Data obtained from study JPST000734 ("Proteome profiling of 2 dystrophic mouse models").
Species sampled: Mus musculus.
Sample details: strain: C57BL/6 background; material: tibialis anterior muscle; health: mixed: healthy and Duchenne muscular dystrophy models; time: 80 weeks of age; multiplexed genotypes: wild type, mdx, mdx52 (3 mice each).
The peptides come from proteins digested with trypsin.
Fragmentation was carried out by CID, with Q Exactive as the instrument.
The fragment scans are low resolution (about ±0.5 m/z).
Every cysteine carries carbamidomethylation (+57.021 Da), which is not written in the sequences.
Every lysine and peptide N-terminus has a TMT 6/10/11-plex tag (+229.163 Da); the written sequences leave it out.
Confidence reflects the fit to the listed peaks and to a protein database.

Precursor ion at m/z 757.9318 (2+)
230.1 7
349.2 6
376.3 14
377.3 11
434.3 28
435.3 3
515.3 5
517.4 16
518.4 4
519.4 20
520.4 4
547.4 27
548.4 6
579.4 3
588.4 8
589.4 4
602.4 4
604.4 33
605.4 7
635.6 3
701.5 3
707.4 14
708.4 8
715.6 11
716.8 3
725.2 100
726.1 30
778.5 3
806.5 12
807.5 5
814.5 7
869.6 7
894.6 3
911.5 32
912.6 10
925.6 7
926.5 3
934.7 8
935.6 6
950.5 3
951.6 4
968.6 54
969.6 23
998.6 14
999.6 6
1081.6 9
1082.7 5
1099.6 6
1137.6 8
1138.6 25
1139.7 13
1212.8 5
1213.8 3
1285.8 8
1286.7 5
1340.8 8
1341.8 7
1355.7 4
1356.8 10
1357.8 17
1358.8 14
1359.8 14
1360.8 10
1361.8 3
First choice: FGIGPPAETIQR (high)
Calculated monoisotopic mass: 1513.8456 Da
Error: +2.3 ppm
Share of listed intensity explained: 52%
Cleavages seen: 10 of 11
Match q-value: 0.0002
Source protein: Titin (Ttn, A2ASS6)
Protein positions: 17780-17791
Stretches of unproven order: P6-A7
Peak identities:
968.6: y9
604.4: b4
911.5: y8
434.3: b2
547.4: b3
1138.6: y11
969.6: y9 isotope
519.4: a3
517.4: y4
998.6: b8
1139.7: y11 isotope
377.3: b1
912.6: y8 isotope
1081.6: y10
1340.8: b11
605.4: b4 isotope
869.6: b7
1341.8: b11 isotope
814.5: y7
1099.6: b9
548.4: b3 isotope
999.6: b8 isotope
1212.8: b10
951.6: y9-NH3
518.4: y4 isotope
435.3: b2 isotope
1213.8: b10 isotope
701.5: b5
894.6: y8-NH3
950.5: y9-H2O